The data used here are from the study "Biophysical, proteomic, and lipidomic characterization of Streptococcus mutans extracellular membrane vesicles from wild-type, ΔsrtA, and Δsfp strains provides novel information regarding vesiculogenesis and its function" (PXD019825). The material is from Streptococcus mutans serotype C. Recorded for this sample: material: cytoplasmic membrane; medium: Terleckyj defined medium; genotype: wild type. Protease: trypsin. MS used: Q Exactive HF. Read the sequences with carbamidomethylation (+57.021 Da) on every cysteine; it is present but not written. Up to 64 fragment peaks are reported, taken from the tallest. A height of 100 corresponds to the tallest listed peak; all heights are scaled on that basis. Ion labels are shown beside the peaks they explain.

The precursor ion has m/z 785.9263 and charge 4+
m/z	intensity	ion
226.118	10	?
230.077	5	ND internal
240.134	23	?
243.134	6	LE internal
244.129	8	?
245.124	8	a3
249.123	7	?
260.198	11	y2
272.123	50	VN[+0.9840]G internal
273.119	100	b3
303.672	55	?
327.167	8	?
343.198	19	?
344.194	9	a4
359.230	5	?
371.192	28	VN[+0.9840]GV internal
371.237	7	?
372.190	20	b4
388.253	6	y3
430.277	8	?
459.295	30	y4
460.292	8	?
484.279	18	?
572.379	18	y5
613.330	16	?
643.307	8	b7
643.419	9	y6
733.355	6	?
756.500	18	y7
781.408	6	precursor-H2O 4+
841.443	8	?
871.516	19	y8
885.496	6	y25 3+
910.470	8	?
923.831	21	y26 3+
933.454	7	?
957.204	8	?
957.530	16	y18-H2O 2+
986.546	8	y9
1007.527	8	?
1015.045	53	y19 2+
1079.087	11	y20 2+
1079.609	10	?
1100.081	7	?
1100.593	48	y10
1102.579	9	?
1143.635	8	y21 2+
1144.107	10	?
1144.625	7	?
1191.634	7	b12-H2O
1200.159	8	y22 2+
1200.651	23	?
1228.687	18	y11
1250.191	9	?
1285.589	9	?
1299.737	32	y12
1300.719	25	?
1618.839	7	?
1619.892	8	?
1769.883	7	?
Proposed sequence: SGQVN[+0.9840]GVVLEKPIAEGYVAKNDDLAIAQIK (prob. 0.95)
Modified residues: deamidation on N5 | Molecular formula: C139H230N36O46 | Monoisotopic mass: 3139.6765 Da | Bond coverage: 19 of 29 | Protein: Transporter substrate-binding domain-containing protein (IGS65_004050, A0AAX1K4K2) | Residues: 189-218 | Neutral mass: 3139.676 Da